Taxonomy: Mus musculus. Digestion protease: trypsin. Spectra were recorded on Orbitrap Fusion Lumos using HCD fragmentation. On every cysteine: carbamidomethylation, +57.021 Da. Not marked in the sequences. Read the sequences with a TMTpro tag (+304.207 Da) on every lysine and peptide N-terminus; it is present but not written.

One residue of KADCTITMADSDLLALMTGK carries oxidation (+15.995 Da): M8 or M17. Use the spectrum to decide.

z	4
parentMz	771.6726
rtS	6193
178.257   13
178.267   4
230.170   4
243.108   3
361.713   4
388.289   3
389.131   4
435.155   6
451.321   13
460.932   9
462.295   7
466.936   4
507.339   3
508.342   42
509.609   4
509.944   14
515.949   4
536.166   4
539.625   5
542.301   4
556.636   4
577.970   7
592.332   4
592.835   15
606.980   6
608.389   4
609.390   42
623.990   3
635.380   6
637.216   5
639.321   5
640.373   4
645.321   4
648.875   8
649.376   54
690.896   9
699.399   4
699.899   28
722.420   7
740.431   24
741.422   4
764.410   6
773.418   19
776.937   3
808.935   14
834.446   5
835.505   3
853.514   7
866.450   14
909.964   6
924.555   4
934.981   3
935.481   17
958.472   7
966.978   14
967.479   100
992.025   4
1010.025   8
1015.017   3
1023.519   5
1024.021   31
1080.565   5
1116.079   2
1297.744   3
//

M8 is the site: KADCTITM[Oxidation]ADSDLLALMTGK. The fragment evidence, y4 at 740.431, b12²⁺ at 967.479 and b13²⁺ at 1024.021, agrees with M8 but not with M17.

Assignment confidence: 99%
Peak assignments: 361.713 y4-H2O²⁺; 389.131 int(ADSD); 435.155 int(TM[Oxidation]AD); 451.321 y1; 462.295 b3²⁺; 508.342 y2; 592.835 b5²⁺; 609.390 y3; 640.373 b6-H2O²⁺; 649.376 b6²⁺; 690.896 b7-H2O²⁺; 699.899 b7²⁺; 722.420 y4-H2O; 740.431 y4; 764.410 b8-H2O²⁺; 773.418 b8²⁺; 808.935 b9²⁺; 834.446 y13-H2O²⁺; 835.505 y5-H2O; 853.514 y5; 866.450 b10²⁺; 909.964 b11²⁺; 924.555 y6; 958.472 b12-H2O²⁺; 967.479 b12²⁺; 992.025 y16-H2O²⁺; 1015.017 b13-H2O²⁺; 1024.021 b13²⁺; 1080.565 b14²⁺; 1116.079 b15²⁺; 1297.744 b6